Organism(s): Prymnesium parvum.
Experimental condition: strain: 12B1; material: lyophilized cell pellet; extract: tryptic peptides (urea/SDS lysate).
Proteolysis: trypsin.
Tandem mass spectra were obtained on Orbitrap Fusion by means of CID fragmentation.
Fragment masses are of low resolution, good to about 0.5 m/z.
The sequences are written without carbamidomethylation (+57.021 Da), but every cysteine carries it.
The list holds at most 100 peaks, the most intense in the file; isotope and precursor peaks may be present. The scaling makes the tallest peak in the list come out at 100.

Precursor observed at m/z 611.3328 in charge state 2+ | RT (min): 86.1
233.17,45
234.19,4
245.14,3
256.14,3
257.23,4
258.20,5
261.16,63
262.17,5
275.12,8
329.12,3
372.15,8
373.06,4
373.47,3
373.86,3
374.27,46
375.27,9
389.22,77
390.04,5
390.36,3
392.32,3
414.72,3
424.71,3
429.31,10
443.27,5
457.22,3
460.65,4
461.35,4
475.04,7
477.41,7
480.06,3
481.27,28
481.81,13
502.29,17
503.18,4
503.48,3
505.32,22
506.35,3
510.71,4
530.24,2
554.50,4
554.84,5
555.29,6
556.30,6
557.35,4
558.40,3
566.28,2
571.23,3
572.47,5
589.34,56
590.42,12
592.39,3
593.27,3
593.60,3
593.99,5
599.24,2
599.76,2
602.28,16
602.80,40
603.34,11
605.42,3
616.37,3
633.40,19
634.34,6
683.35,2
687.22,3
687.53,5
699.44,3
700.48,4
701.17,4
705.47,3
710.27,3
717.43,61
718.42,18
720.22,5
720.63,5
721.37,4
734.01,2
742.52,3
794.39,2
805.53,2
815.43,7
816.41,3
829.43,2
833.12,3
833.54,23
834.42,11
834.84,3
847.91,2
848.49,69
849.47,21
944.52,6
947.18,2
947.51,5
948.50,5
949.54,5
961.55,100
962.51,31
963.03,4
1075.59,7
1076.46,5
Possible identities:
- LFLMQSLNQK, confident
Mass error: -6.3 ppm; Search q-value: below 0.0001; Taxon: Prymnesium parvum; Precursor neutral mass: 1220.651 Da
Peak annotations:
mz,ion
275.12,y2
389.22,y3
502.29,y4
589.34,y5
717.43,y6
848.49,y7
961.55,y8
481.27,y8++
261.16,b2
374.27,b3
505.32,b4
633.40,b5
833.54,b7
947.51,b8
1075.59,b9
257.23,y2-H2O
258.20,y2-NH3
699.44,y6-H2O
944.52,y8-NH3
616.37,b5-NH3
233.17,a2
477.41,a4
602.80,precursor-H2O++
375.27,b3 M+1
390.04,y3 M+1
503.18,y4 M+1
506.35,b4 M+1
590.42,y5 M+1
634.34,b5 M+1
718.42,y6 M+1
834.42,b7 M+1
849.47,y7 M+1
962.51,y8 M+1
1076.46,b9 M+1